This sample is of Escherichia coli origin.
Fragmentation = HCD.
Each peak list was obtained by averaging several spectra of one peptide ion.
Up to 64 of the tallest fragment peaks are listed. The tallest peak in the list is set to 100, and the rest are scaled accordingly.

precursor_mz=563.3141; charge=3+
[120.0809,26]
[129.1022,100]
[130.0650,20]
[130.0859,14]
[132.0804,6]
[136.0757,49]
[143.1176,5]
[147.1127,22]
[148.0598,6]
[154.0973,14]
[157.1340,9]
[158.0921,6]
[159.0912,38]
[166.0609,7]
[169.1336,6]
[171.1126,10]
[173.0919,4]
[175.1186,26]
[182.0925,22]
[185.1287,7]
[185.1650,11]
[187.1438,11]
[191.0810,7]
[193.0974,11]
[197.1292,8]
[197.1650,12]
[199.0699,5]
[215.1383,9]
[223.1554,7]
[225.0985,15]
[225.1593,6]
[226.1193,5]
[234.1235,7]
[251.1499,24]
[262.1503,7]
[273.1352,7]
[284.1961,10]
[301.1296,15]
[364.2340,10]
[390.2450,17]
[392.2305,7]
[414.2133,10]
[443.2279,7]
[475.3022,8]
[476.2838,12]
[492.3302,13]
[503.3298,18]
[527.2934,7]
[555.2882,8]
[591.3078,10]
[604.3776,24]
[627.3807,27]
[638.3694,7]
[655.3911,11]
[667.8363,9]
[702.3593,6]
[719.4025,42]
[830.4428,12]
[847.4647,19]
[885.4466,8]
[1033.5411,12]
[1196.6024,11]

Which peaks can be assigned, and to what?
147.1127 (y1) | 390.2450 (y3) | 503.3298 (y4) | 604.3776 (y5) | 719.4025 (y6) | 847.4647 (y7) | 1033.5411 (y8) | 1196.6024 (y9) | 492.3302 (b4) | 655.3911 (b5) | 129.1022 (y1-H2O) | 130.0859 (y1-NH3) | 830.4428 (y7-NH3) | 225.1593 (b2-NH3) | 169.1336 (b3-H2O++) | 475.3022 (b4-NH3) | 638.3694 (b5-NH3) | 364.2340 (internal LIH) | 414.2133 (internal IHY) | 527.2934 (internal LIHY) | 136.0757 (immonium Y) | 159.0912 (immonium W)

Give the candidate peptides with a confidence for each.
KLIHYWQDTLSRK (0.99)

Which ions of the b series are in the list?
b4 and b5.

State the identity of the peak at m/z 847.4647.
The identity of the m/z 847.4647 peak is y7: the last 7 residues (QDTLSRK), charge 1+.

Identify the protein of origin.
CsgBAC operon transcriptional regulatory protein (csgD, P52106), residues 66 to 78.